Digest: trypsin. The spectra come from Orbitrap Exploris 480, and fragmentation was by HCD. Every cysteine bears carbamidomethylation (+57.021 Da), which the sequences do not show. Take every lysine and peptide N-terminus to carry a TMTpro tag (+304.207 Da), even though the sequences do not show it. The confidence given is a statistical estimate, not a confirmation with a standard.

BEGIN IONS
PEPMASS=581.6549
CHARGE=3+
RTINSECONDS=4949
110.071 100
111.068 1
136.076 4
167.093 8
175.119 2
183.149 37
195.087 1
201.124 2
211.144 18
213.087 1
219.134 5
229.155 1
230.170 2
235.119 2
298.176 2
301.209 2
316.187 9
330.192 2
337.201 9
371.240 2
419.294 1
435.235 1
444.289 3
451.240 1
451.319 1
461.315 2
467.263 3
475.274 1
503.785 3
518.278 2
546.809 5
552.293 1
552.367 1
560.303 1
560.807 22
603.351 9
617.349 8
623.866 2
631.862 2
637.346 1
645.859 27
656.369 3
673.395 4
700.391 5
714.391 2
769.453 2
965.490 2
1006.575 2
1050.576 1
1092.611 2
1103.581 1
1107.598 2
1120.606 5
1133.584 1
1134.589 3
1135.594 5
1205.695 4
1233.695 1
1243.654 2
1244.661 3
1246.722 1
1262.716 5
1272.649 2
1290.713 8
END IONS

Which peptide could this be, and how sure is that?
RPDLYGNLGHPLS
Estimated confidence: 0.99

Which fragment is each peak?
110.071 [imm(H)]; 136.076 [imm(Y)]; 167.093 [internal GH-CO]; 183.149 [internal PL-CO]; 195.087 [internal GH]; 201.124 [y2-H2O]; 211.144 [internal PL]; 213.087 [internal PD]; 219.134 [y2]; 235.119 [internal HP]; 298.176 [y3-H2O]; 316.187 [y3]; 337.201 [b3++]; 435.235 [y4-H2O]; 461.315 [b1]; 475.274 [b5++]; 503.785 [b6++]; 552.293 [b7-NH3++]; 560.807 [b7++]; 617.349 [b8++]; 637.346 [b9-NH3++]; 645.859 [b9++]; 656.369 [b3-NH3]; 673.395 [b3]; 714.391 [b10++]; 769.453 [b4-NH3]; 1092.611 [a7]; 1103.581 [b7-NH3]; 1120.606 [b7]; 1205.695 [a8]; 1233.695 [b8]; 1262.716 [a9]; 1290.713 [b9]

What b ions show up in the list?
b1, b3, b5, b6, b7, b8, b9 and b10.

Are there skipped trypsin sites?
Missed cleavages: none.

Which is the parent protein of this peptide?
Deaminated glutathione amidase (NIT1, Q86X76), residues 315 to 327.